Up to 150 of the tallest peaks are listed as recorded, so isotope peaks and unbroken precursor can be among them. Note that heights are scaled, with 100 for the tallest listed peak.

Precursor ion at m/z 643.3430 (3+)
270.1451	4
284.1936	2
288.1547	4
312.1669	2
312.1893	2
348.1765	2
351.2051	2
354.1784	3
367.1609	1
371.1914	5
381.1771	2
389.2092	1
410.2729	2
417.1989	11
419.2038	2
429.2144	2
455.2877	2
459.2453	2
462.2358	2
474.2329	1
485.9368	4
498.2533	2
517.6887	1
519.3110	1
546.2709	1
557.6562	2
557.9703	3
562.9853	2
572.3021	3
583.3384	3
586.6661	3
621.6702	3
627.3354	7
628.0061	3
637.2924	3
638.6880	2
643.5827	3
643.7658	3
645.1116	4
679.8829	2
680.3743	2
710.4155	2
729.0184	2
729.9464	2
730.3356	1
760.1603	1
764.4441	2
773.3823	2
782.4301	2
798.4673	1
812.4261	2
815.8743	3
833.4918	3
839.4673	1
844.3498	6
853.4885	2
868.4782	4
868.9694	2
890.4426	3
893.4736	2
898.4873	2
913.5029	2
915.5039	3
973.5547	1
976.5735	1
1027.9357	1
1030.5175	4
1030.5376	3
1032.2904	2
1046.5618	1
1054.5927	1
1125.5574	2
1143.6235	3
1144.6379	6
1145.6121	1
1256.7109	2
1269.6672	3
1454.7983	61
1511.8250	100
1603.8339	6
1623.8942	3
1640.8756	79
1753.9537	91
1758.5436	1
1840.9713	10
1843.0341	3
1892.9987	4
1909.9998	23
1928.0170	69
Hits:
* SSLEGPTILDIEK(hib)FHR (0.80)
* none of these (0.20)
Precursor neutral mass: 1927.007 Da
Peak identities: {"1511.83": "y12", "1753.95": "y14", "1640.88": "y13", "1928.02": "parent", "1454.80": "y11", "417.20": "b4", "1840.97": "y15", "288.15": "b3", "868.48": "y14-H2O²⁺", "270.15": "b3-H2O", "572.30": "y8²⁺", "915.50": "y6", "1143.62": "y8", "1030.54": "y7", "312.19": "internal PTI", "455.29": "internal ILDI", "898.49": "b9", "868.97": "y14-NH3²⁺", "1256.71": "y9", "459.25": "y3", "812.43": "y13-NH3²⁺"}

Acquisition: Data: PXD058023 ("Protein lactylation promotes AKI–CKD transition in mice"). The sample derives from Mus musculus. The sample: material: kidney. For digestion, trypsin was used. Which instrument? timsTOF Pro. Where isotope peaks gave a fragment's charge, it was converted to its singly charged m/z.